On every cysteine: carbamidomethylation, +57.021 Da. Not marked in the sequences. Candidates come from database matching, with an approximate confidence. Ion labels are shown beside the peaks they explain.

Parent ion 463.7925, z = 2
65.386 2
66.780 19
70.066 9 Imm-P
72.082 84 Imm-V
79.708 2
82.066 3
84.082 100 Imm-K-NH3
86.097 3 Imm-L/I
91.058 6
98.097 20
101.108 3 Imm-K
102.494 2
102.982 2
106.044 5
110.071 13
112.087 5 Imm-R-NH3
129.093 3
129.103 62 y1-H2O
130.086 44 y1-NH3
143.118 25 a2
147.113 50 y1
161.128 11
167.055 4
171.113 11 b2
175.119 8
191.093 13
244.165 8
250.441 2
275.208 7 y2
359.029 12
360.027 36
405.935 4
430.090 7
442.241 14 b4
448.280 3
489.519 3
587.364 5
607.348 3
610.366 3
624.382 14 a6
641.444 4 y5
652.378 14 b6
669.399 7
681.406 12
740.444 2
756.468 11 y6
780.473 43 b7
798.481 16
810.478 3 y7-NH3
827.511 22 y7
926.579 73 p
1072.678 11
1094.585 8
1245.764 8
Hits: {"VADRPIKK": "secure, 99%"}
Modified residues: none; Theoretical neutral mass: 925.5709 Da; Share of listed intensity explained: 70%; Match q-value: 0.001; Species: Streptomyces rimosus; Measured neutral mass: 925.570 Da

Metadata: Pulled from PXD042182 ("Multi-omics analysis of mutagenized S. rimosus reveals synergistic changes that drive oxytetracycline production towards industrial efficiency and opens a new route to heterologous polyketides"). Organism of origin: Streptomyces rimosus subsp. rimosus. Recorded for this sample: material: cells. Protease for the digest: trypsin. The instrument used was Q Exactive HF. Where isotope peaks gave a fragment's charge, it was converted to its singly charged m/z.